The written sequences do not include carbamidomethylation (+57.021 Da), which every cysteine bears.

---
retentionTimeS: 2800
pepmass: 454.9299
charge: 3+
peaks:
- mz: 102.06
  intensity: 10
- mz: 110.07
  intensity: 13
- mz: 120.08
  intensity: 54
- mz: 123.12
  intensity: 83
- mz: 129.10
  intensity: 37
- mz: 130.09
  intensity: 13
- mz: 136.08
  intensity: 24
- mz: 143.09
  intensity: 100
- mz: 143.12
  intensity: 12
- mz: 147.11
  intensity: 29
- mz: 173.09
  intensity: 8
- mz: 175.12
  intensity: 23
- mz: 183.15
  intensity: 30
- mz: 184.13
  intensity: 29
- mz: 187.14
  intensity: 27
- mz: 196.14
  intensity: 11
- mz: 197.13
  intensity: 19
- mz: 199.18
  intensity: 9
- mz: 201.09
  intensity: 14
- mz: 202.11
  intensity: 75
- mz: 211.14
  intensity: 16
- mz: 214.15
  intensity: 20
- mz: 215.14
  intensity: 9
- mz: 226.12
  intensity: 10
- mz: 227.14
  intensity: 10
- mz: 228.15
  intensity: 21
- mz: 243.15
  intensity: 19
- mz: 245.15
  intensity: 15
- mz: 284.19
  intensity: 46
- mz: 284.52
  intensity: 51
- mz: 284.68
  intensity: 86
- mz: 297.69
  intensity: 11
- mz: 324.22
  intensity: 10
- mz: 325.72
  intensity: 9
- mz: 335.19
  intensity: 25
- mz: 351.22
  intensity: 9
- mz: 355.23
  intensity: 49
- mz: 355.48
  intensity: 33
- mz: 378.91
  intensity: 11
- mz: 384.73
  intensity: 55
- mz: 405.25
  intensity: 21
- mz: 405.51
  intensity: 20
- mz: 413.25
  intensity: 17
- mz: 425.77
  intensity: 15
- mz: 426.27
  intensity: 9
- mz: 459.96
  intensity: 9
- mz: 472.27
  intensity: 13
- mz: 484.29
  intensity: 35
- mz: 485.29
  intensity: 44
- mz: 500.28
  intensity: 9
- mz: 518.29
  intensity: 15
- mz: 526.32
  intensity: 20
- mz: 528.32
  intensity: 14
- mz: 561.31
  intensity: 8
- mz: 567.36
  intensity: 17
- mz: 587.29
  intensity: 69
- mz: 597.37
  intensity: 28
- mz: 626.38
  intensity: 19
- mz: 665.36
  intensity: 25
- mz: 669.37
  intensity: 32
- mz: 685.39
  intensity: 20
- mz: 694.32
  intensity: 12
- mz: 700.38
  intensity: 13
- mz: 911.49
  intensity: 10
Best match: QLPILEPGDKPR (good, 90%)
Modified residues: none
Chemical formula: C61H103N17O18
Backbone bonds with an ion: 4 of 11
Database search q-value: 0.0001
From protein: Rab9 effector protein with kelch motifs (Rabepk, Q8VCH5)
Taxon: Mus musculus
Peak labels:
102.06: imm. E
175.12: y1+
214.15: a2+
335.19: y6++
561.31: y10++
669.37: y6+
911.49: y8+
Probable second peptide in the scan: RAPFDLFENKK (3+), giving y1+ 147.11, b2+ 228.15, y4+ 518.29, b5+ 587.29, y5+ 665.36, b6+ 700.38

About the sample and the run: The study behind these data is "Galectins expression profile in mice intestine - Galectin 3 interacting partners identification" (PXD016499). Sample: Mus musculus. Sample details: strain: C57BL/6; material: jejunum enterocytes. Proteolysis was carried out with trypsin. Fragmentation technique: HCD.